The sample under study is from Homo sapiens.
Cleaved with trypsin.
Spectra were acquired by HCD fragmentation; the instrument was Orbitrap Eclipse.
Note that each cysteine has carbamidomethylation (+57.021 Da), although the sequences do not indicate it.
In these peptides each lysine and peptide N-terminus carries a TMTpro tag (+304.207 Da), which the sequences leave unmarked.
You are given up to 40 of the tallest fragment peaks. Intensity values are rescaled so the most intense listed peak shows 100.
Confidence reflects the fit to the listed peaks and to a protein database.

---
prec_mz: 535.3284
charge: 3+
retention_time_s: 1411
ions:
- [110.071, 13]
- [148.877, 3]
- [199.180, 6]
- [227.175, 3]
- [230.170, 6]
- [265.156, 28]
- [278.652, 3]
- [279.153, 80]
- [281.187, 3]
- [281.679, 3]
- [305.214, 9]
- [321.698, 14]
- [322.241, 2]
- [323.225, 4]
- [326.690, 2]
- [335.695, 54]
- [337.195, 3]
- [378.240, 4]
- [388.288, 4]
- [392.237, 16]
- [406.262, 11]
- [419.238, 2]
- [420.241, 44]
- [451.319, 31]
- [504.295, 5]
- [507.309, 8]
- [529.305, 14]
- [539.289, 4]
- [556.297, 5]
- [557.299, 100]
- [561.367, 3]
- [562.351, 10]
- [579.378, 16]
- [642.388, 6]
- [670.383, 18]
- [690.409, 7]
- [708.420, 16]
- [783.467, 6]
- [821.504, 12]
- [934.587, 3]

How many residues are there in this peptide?
Residues: 8.

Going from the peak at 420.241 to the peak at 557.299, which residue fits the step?
Gap 137.058: histidine (H), residue mass 137.059.

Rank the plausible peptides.
DHLLLEQK, probability 99%

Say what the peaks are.
451.32 -> y1; 579.38 -> y2; 708.42 -> y3; 821.50 -> y4; 934.59 -> y5; 420.24 -> b1; 557.30 -> b2; 279.15 -> b2(2+); 670.38 -> b3; 335.70 -> b3(2+); 783.47 -> b4; 392.24 -> b4(2+); 561.37 -> y2-18; 562.35 -> y2-17; 281.68 -> y2-17(2+); 690.41 -> y3-18; 539.29 -> b2-18; 326.69 -> b3-18(2+); 504.30 -> b6-18(2+); 529.31 -> a2; 642.39 -> a3; 199.18 -> int. LL-28; 227.18 -> int. LL; 110.07 -> imm H; 305.21 -> whole tag